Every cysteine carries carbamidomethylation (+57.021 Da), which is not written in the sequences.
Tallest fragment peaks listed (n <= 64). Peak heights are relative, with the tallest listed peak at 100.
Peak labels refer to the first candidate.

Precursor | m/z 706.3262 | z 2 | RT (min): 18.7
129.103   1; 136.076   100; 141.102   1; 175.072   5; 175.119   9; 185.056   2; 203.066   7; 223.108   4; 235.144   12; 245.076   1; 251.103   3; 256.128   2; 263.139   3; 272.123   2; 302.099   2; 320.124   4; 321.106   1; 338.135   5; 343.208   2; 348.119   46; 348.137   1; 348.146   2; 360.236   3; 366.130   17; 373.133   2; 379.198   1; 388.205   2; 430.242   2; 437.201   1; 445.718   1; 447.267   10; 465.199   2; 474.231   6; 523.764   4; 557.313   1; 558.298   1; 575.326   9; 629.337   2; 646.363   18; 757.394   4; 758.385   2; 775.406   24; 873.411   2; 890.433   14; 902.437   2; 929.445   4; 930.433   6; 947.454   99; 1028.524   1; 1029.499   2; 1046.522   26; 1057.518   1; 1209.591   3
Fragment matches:
- Imm-Y, 136.076
- a2, 175.072
- b2-H2O, 185.056
- b2, 203.066
- int. SY-CO, 223.108
- int. YV-CO, 235.144
- int. DE, 245.076
- int. SY, 251.103
- int. YV, 263.139
- int. VGD, 272.123
- int. GDE, 302.099
- a3, 338.135
- y3-NH3, 343.208
- b3-H2O, 348.119
- y3, 360.236
- b3, 366.130
- int. GDEA, 373.133
- y7-H2O++, 379.198
- y7++, 388.205
- y4-NH3, 430.242
- a4, 437.201
- y8++, 445.718
- y4, 447.267
- b4, 465.199
- y9++, 474.231
- y10++, 523.764
- y5-H2O, 557.313
- y5-NH3, 558.298
- y5, 575.326
- y6-NH3, 629.337
- y6, 646.363
- y7-H2O, 757.394
- y7-NH3, 758.385
- y7, 775.406
- y8-NH3, 873.411
- y8, 890.433
- y9-H2O, 929.445
- y9-NH3, 930.433
- y9, 947.454
- y10-NH3, 1029.499
- y10, 1046.522
- y11, 1209.591
Suggested sequence: DSYVGDEAQSKRG (prob. 99%)
Precursor neutral mass: 1410.638 Da
Residues the ladder does not order: D1-S2, K11-G13

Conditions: The sample is from Homo sapiens. Spectra were acquired by HCD fragmentation.